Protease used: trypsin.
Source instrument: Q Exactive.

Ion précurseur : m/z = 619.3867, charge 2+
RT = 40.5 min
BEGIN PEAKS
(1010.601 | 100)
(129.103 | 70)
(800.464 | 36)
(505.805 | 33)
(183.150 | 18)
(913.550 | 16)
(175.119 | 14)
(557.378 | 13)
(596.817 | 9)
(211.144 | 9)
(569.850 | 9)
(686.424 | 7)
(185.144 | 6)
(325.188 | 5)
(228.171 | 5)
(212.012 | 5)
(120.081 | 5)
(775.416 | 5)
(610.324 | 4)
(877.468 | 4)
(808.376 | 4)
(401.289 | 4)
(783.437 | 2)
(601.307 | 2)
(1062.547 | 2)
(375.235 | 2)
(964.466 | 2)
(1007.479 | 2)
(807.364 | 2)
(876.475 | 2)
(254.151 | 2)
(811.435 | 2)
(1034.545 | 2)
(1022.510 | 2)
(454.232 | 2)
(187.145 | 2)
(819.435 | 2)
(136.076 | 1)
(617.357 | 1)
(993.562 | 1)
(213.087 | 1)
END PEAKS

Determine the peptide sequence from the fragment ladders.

In neutral form, the 2+ precursor at m/z 619.3867 has a mass of 1236.759 Da.

y series from the C-terminal end, starting value H2O + H+ (19.018):
y1 175.119: +156.101 = R
y3 401.289: +226.170 = perhaps L/I + L/I
y ion 557.378: +156.089 = a gap (could be R, or G + V, in either order)
y ion 686.424: +129.046 = E
y ion 800.464: +114.040 = N
y ion 913.550: +113.086 = L/I
y ion 1010.601: +97.051 = P
Last y ion to MH+: 227.17 = a gap (could be K + V, in either order)

Partial sequence: (227.17 Da)PLNE(156.089 Da)(226.170 Da)R. Mass does not tell L from I, so L stands for either.

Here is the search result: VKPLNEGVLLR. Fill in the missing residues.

227.17 Da is VK, whose residues add up to 227.163.
156.089 Da is GV, whose residues add up to 156.090.
226.170 Da is LL, whose residues add up to 226.168.
Calculated mass 1236.755 Da; observed 1236.759 Da.

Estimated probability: 0.99
Fragment ions: 175.119 = y1 | 401.289 = y3 | 557.378 = y5 | 686.424 = y6 | 800.464 = y7 | 913.550 = y8 | 1010.601 = y9 | 505.805 = y9(2+) | 569.850 = y10(2+) | 228.171 = b2 | 783.437 = y7-NH3 | 211.144 = b2-NH3 | 325.188 = internal-PLN | 454.232 = internal-PLNE | 610.324 = internal-PLNEGV